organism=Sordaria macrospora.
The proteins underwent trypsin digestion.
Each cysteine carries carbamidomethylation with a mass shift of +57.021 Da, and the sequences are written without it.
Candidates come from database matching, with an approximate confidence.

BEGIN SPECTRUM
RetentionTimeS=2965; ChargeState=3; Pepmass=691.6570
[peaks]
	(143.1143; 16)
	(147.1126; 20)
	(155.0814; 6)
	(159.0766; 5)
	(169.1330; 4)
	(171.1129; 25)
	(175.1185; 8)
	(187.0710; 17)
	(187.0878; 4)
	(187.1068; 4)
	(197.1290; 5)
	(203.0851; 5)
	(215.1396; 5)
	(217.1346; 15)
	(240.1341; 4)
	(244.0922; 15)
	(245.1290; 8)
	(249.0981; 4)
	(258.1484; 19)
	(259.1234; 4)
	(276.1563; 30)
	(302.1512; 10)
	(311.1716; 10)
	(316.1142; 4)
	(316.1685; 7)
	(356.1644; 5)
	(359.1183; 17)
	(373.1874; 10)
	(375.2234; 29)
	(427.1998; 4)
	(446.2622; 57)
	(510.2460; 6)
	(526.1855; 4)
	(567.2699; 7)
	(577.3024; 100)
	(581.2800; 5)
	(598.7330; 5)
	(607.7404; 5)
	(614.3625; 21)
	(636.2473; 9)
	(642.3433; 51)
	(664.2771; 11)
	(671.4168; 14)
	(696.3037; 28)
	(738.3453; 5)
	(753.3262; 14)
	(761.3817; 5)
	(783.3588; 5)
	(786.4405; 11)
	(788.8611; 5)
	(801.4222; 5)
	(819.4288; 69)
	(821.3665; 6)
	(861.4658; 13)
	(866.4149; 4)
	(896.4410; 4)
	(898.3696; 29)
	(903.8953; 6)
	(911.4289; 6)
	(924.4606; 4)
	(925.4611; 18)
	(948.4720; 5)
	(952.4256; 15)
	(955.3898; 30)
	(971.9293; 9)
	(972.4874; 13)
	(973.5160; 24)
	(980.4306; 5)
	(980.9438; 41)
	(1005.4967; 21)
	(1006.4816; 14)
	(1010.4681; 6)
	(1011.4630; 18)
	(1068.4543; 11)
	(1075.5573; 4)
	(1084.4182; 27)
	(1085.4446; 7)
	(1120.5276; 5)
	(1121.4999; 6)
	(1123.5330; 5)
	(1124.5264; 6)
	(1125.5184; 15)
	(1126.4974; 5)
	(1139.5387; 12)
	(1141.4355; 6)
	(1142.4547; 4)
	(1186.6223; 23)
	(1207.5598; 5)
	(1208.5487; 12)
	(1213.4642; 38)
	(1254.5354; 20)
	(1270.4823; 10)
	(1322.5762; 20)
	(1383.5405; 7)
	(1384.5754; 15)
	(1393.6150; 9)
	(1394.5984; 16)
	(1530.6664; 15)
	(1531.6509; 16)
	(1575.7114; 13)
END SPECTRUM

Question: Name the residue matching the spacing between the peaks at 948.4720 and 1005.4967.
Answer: The spacing of 57.0247 matches glycine (G), whose residue mass is 57.0215.

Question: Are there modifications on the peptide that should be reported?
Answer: Yes, specifically deamidation on N8.

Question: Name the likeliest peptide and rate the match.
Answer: LGPFQHAN[Deamidated]SDGEEIMAVEK
Posterior probability: 98%

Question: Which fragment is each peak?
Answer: 147.1126 [y1]; 171.1129 [b2]; 258.1484 [y2-H2O]; 276.1563 [y2]; 302.1512 [int. GPF]; 316.1142 [int. GEE]; 316.1685 [int. IMA]; 373.1874 [int. PFQ]; 375.2234 [y3]; 446.2622 [y4]; 510.2460 [int. PFQH]; 577.3024 [y5]; 581.2800 [int. PFQHA]; 801.4222 [y7-H2O]; 819.4288 [y7]; 821.3665 [y15-NH3++]; 866.4149 [b8]; 948.4720 [y8]; 971.9293 [y18-NH3++]; 980.4306 [y18++]; 1005.4967 [y9]; 1120.5276 [y10]; 1207.5598 [y11]; 1254.5354 [b12]; 1322.5762 [y12]; 1393.6150 [y13]; 1530.6664 [y14]

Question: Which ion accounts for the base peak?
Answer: mz=577.3024; ion=y5; description=the last 5 residues (MAVEK), charge 1+

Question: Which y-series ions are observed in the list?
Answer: y1, y2, y3, y4, y5, y7, y8, y9, y10, y11, y12, y13, y14 and y18.

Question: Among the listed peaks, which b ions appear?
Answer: b2, b8 and b12.

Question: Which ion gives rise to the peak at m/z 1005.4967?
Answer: That's y9 at m/z 1005.4967, in other words the last 9 residues (GEEIMAVEK), charge 1+.